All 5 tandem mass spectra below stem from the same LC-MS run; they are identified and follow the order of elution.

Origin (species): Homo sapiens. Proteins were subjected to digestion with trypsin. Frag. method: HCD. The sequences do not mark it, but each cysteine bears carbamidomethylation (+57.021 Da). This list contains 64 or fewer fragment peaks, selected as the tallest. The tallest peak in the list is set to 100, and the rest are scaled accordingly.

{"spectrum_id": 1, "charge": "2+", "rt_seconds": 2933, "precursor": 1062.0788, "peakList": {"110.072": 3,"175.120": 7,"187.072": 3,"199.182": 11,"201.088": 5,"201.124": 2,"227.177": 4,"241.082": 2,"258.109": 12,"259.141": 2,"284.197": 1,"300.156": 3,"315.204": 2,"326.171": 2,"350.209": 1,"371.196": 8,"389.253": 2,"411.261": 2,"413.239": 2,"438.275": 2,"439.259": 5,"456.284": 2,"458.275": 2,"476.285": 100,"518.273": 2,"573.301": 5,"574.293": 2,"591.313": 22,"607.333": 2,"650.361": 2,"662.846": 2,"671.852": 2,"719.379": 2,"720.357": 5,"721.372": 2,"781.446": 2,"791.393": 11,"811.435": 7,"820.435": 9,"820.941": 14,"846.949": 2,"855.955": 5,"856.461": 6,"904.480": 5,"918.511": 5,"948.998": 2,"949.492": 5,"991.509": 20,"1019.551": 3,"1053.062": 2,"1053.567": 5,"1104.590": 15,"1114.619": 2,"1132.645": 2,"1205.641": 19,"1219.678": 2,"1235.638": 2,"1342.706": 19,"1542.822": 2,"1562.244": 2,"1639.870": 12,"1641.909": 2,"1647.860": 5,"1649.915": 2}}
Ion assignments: {"175.12": "y1", "389.25": "y3", "476.29": "y4", "591.31": "y5", "720.36": "y6", "791.39": "y7", "904.48": "y8", "991.51": "y9", "1104.59": "y10", "1205.64": "y11", "1342.71": "y12", "671.85": "y12++", "1542.82": "y14", "1639.87": "y15", "820.44": "y15++", "855.96": "y16++", "949.00": "y18++", "227.18": "b2", "284.20": "b3", "413.24": "b4", "781.45": "b8", "918.51": "b9", "1019.55": "b10", "1132.65": "b11", "1219.68": "b12", "1647.86": "b16", "259.14": "y2-NH3", "458.28": "y4-H2O", "573.30": "y5-H2O", "574.29": "y5-NH3", "662.85": "y12-H2O++", "719.38": "y13-H2O++", "811.44": "y15-H2O++", "846.95": "y16-H2O++", "650.36": "b7-H2O", "1114.62": "b11-H2O", "199.18": "a2", "1053.06": "precursor-H2O++", "1053.57": "precursor-NH3++", "187.07": "internal-GE", "201.09": "internal-EA", "201.12": "internal-SL", "258.11": "internal-GEA", "300.16": "internal-LGE", "371.20": "internal-LGEA", "110.07": "H immonium", "820.94": "y15++ iso1", "856.46": "y16++ iso1"}
Best candidate: LLGEAPSLHTLSLAEN[Deamidated]SLTR
Chance of being right: 0.99
Modifications: deamidation on N16 | From protein: Transforming growth factor beta activator LRRC32 (LRRC32, Q14392) | Species: Homo sapiens | Stretches of unproven order: S7-L8, L18-T19

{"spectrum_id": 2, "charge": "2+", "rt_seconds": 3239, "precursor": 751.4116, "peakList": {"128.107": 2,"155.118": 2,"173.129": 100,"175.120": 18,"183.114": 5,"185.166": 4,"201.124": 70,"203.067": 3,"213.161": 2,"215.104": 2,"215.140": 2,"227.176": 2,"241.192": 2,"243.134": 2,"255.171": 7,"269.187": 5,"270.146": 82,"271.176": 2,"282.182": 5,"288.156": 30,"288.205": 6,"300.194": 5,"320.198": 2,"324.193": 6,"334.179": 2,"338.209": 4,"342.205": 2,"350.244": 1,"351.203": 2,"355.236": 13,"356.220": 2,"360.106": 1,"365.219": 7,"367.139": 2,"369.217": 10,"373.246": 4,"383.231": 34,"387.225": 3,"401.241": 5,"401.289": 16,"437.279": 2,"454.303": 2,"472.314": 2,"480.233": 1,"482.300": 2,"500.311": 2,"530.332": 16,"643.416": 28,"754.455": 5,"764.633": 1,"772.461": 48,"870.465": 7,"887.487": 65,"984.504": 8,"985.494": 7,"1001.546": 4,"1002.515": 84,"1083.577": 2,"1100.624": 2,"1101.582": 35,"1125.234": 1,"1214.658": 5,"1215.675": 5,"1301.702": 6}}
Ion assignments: {"175.12": "y1", "288.21": "y2", "401.29": "y3", "530.33": "y4", "643.42": "y5", "772.46": "y6", "887.49": "y7", "1002.52": "y8", "1101.58": "y9", "1214.66": "y10", "1301.70": "y11", "201.12": "b2", "288.16": "b3", "401.24": "b4", "500.31": "b5", "271.18": "y2-NH3", "754.46": "y6-H2O", "870.47": "y7-NH3", "984.50": "y8-H2O", "985.49": "y8-NH3", "1083.58": "y9-H2O", "183.11": "b2-H2O", "270.15": "b3-H2O", "383.23": "b4-H2O", "482.30": "b5-H2O", "173.13": "a2", "373.25": "a4", "472.31": "a5", "185.17": "internal-LV-CO", "213.16": "internal-LV", "215.10": "internal-VD", "215.14": "internal-EI-CO", "227.18": "internal-LL", "243.13": "internal-EI", "282.18": "internal-SLV-H2O", "300.19": "internal-SLV", "338.21": "internal-IEL-H2O", "356.22": "internal-IEL", "360.11": "internal-DN[Deamidated]E"}
Best candidate: SLSLVDN[Deamidated]EIELLR
Chance of being right: 0.99
Modifications: deamidation on N7 | From protein: Transforming growth factor beta activator LRRC32 (LRRC32, Q14392) | Species: Homo sapiens | Stretches of unproven order: S1-L2

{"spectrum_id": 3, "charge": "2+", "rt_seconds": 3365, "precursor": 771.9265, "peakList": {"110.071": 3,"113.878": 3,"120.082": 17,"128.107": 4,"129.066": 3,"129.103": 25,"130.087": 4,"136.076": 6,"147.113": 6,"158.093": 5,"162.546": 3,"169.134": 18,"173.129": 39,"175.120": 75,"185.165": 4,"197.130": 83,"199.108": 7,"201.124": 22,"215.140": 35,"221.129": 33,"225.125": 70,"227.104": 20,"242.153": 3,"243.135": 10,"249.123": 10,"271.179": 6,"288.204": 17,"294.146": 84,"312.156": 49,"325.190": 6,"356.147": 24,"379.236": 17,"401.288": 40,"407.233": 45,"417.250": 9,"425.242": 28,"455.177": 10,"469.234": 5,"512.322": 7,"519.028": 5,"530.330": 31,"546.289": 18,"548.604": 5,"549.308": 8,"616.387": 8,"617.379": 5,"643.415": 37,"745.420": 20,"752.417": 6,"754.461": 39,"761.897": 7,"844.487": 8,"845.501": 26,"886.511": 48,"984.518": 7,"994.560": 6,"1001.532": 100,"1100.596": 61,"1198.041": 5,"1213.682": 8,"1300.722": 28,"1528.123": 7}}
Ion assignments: {"175.12": "y1", "288.20": "y2", "401.29": "y3", "530.33": "y4", "643.42": "y5", "886.51": "y7", "1001.53": "y8", "1100.60": "y9", "1213.68": "y10", "1300.72": "y11", "243.14": "b2", "158.09": "y1-NH3", "271.18": "y2-NH3", "512.32": "y4-H2O", "225.13": "b2-H2O", "312.16": "b3-H2O", "425.24": "b4-H2O", "215.14": "a2", "173.13": "internal-LS-CO", "201.12": "internal-LS"}
Best candidate: [Acetyl]-SLSLVDNEIELLR
Chance of being right: 0.99
Modifications: acetylation on the N-terminus | From protein: Transforming growth factor beta activator LRRC32 (LRRC32, Q14392) | Species: Homo sapiens | Stretches of unproven order: S1-L2, N7-E8

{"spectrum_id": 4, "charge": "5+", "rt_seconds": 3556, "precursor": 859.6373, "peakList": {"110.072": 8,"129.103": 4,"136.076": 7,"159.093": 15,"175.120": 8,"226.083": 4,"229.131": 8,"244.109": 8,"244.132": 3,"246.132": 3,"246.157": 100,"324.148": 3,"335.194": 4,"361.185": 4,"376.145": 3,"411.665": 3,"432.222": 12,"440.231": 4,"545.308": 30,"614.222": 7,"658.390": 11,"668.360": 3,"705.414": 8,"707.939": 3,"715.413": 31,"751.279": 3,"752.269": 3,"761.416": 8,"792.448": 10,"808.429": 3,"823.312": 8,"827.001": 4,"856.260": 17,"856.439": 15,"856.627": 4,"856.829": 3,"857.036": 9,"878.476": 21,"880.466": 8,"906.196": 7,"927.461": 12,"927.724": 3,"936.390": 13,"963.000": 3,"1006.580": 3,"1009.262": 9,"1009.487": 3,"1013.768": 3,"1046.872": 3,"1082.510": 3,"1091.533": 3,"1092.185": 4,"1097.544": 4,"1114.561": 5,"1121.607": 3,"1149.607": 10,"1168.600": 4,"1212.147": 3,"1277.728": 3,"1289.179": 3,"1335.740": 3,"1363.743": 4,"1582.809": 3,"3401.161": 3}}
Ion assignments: {"175.12": "y1", "246.16": "y2", "361.19": "y3", "432.22": "y4", "545.31": "y5", "658.39": "y6", "715.41": "y7", "878.48": "y8", "1006.58": "y9", "1121.61": "y10", "1335.74": "y12", "761.42": "y13++", "880.47": "y15++", "229.13": "y2-NH3", "226.08": "b2-H2O", "614.22": "b5-H2O", "751.28": "b6-H2O", "752.27": "b6-NH3", "376.15": "b6-H2O++", "823.31": "b7-NH3", "411.67": "b7-H2O++", "936.39": "b8-NH3", "1082.51": "b16-NH3++", "244.13": "internal-DK", "324.15": "internal-HW", "110.07": "H immonium", "136.08": "Y immonium", "159.09": "W immonium"}
Best candidate: QDWSDHAIWWEQKRQWLLQTHWTLDKYGILADAR
Chance of being right: 0.90
Modifications: none | From protein: Fermitin family homolog 3 (FERMT3, Q86UX7) | Species: Homo sapiens | Stretches of unproven order: Q1-Q19, T20-H21, T23-L24

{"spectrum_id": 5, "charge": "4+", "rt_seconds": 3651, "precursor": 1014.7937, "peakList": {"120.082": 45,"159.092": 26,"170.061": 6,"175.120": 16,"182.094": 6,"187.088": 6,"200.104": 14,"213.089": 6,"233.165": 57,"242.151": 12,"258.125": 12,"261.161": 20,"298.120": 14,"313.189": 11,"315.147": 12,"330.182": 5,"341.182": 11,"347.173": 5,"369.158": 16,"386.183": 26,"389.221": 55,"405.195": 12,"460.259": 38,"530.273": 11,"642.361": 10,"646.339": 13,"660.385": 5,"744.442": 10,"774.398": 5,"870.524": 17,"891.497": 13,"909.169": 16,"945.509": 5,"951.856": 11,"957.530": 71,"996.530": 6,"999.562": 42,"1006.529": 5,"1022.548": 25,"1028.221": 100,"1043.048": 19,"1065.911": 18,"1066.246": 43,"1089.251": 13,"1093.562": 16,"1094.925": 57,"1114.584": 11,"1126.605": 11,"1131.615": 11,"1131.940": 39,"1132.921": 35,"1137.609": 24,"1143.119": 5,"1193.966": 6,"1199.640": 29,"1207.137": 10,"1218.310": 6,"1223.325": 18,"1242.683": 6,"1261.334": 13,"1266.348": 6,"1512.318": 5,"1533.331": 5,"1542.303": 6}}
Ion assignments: {"175.12": "y1", "870.52": "y8", "999.56": "y9", "1114.58": "y10", "1242.68": "y11", "957.53": "y25+++", "1028.22": "y27+++", "1065.91": "y28+++", "1094.93": "y29+++", "1137.61": "y30+++", "1199.64": "y31+++", "1223.33": "y32+++", "261.16": "b2", "389.22": "b3", "460.26": "b4", "646.34": "b5", "774.40": "b6", "386.18": "y3-NH3", "233.17": "a2", "200.10": "internal-QA", "213.09": "internal-PD", "242.15": "internal-IQ", "258.13": "internal-AW", "313.19": "internal-IQA", "315.15": "internal-WQ", "120.08": "F immonium", "159.09": "W immonium", "1066.25": "y28+++ iso1"}
Best candidate: FIQAWQSLPDFGISYVMVRFKGSRKDEILGIANNR
Chance of being right: 0.90
Modifications: none | From protein: Fermitin family homolog 3 (FERMT3, Q86UX7) | Species: Homo sapiens | Stretches of unproven order: F1-I2, P9-D10, F11-R24, I28-N34